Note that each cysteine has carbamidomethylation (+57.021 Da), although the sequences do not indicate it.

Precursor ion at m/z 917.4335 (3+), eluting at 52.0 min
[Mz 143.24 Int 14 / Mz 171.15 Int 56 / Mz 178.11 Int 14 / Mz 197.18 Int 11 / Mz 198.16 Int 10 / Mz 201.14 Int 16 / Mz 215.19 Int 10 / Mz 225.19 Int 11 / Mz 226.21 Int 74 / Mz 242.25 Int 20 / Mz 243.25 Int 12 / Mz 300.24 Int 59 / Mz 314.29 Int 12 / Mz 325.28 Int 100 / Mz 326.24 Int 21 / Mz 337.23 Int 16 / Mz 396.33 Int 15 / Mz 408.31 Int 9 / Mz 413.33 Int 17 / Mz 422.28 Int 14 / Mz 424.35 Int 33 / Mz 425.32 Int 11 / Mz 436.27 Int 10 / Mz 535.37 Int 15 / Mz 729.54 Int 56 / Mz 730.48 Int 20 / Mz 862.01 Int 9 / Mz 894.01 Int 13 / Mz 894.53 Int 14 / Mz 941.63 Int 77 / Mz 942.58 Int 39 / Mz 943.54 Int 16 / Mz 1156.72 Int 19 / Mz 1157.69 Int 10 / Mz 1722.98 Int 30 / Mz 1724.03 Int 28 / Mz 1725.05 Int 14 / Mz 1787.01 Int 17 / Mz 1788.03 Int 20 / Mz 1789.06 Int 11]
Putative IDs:
* VAELQPQVVPQM[Oxidation]EESQPDGHLCSR - 90%
Elemental formula: C114H184N34O41S2 | Error: -0.5 ppm | Share of listed intensity explained: 46% | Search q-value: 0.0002 | Order taken from the database: V1-A2, Q5-V9, P10-E14, S15-Q16, P17-D18, G19-H20, C22-R24
Annotation: 143.24 (a2), 171.15 (b2), 300.24 (b3), 413.33 (b4), 422.28 (y3), 535.37 (y4), 729.54 (y6), 730.48 (y6 isotope), 894.01 (y15 2+), 941.63 (y8), 942.58 (y8 isotope), 1156.72 (y10), 1157.69 (y10 isotope), 1787.01 (y15), 1788.03 (y15 isotope)

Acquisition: Digest: trypsin. Fragmentation technique: HCD. Fragment tolerance: 0.5 m/z.